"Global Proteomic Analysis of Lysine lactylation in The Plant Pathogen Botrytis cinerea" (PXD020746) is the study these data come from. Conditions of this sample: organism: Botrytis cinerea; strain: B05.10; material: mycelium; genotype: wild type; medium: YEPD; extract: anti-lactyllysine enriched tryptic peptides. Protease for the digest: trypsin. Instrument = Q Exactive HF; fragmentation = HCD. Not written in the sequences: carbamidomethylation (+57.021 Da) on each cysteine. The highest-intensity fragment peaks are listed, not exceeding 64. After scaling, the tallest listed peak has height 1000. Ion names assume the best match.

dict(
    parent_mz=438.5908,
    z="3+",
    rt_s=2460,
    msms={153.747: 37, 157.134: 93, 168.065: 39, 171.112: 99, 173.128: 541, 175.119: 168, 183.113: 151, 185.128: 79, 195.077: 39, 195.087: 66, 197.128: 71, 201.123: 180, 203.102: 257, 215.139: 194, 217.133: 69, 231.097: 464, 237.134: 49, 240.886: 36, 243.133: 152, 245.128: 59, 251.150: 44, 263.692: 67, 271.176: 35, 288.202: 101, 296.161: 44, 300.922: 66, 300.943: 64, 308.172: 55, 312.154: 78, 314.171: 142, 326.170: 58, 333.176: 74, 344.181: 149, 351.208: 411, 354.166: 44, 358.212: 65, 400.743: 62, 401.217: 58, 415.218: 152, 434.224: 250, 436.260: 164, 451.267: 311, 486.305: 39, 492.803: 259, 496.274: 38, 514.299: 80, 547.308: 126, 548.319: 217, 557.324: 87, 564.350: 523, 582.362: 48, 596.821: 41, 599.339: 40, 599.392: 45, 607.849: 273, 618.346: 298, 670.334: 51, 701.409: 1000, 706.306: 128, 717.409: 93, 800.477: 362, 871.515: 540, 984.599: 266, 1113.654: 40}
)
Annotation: 157.134: int LA-CO | 171.112: int AV | 173.128: a2 | 175.119: y1 | 183.113: b2-H2O | 185.128: int LA | 201.123: b2 | 203.102: int TE-CO | 215.139: int EL-CO | 231.097: int TE | 237.134: int VH | 243.133: int EL | 251.150: int HL | 271.176: y2-NH3 | 288.202: y2 | 296.161: int ELA-H2O | 308.172: int AVH | 312.154: b3-H2O | 314.171: int ELA | 326.170: int TEL-H2O | 344.181: int TEL | 351.208: y5++ | 400.743: y6++ | 415.218: int TELA | 436.260: y7++ | 451.267: y3 | 492.803: y8++ | 496.274: b5-H2O | 548.319: y9-H2O++ | 557.324: y9++ | 564.350: y4 | 599.339: y10-NH3++ | 607.849: y10++ | 701.409: y5 | 800.477: y6 | 871.515: y7 | 984.599: y8
Top hit: VTELAVHLYLR (0.95)
Molecular formula: C61H100N16O16 | Theoretical neutral mass: 1312.7503 Da | Precursor error: +0.2 ppm | Share of listed intensity explained: 79%